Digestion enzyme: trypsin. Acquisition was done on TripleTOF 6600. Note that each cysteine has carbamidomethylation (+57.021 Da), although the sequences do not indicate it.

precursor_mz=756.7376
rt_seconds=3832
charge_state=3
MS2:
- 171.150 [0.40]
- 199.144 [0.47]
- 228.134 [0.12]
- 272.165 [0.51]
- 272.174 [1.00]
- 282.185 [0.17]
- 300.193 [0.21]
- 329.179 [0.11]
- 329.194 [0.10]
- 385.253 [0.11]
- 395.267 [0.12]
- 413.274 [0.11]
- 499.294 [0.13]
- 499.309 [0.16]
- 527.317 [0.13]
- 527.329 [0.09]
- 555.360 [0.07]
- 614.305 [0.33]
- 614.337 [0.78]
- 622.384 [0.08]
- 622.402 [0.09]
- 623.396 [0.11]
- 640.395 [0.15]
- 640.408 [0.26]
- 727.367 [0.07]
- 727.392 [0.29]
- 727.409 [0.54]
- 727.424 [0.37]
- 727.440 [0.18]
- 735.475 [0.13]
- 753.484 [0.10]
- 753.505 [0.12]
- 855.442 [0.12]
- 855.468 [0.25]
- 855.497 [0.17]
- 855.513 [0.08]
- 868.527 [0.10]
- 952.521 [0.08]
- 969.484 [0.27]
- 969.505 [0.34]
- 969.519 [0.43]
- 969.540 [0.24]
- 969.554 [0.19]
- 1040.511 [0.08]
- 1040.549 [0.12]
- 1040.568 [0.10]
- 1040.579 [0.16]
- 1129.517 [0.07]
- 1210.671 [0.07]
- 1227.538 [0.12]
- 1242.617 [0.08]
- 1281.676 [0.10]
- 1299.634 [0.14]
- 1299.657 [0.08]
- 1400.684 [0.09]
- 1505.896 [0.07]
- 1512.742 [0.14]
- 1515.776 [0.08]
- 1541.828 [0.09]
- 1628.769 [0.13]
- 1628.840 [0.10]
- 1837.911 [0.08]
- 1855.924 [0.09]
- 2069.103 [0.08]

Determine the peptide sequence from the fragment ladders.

Neutral mass 2267.191 Da (precursor m/z 756.7376, 3+).

Take water plus a proton (19.018) as the start and read the y series from the C-terminus:
y2 272.174: +253.156 = a gap consistent with P + R
y3 385.253: +113.079 = L/I
y4 499.294: +114.041 = N
y5 614.337: +115.043 = D
y6 727.409: +113.072 = L/I
y7 855.468: +128.059 = Q
y8 969.505: +114.037 = N
y9 1040.549: +71.044 = A
y11 1242.617: +202.068 = a gap consistent with A + M, or D + S
y12 1299.634: +57.017 = G
y13 1400.684: +101.050 = T
y 1855.924: +455.240 = a gap, left open
Gap from the last y ion to MH+: 412.27 = a gap, left open

b series | from N-terminus | start H+ (1.007):
b2 199.144: +198.137 = a mass that would fit V + V
b3 300.193: +101.049 = T
b4 413.274: +113.081 = L/I
b5 527.317: +114.043 = N
b6 640.408: +113.091 = L/I
b7 753.484: +113.076 = L/I
b8 868.527: +115.043 = D

The steps fix [198.137]TLNLLDTG[202.068]ANQLDNL[253.156], where a mass stands for residues that they leave open. L = Leu or Ile.

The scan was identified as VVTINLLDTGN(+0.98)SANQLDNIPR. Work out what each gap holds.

VV weighs 198.137, for the gap of 198.137.
N(+0.98)S weighs 202.059, for the gap of 202.068.
PR weighs 253.154, for the gap of 253.156.
Its calculated mass is 2267.176 Da, and the precursor gives 2267.191.

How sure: fairly confident, 95%
Fragment assignments:
272.174  y2 +PR
385.253  y3 +I
499.294  y4 +N
614.337  y5 +D
727.409  y6 +L
855.468  y7 +Q
969.505  y8 +N
1040.549  y9 +A
1242.617  y11 +N(+0.98)S
1299.634  y12 +G
1400.684  y13 +T
1628.769  y15 +LD
1855.924  y17 +NL
199.144  b2 +VV
300.193  b3 +T
413.274  b4 +I
527.317  b5 +N
640.408  b6 +L
753.484  b7 +L
868.527  b8 +D
969.554  b9 +T
1299.657  b13
1837.911  y17-18
282.185  b3-18
395.267  b4-18
622.384  b6-18
735.475  b7-18
952.521  b9-17
1281.676  b13-18
171.150  a2
228.134  internal IN
329.179  internal TIN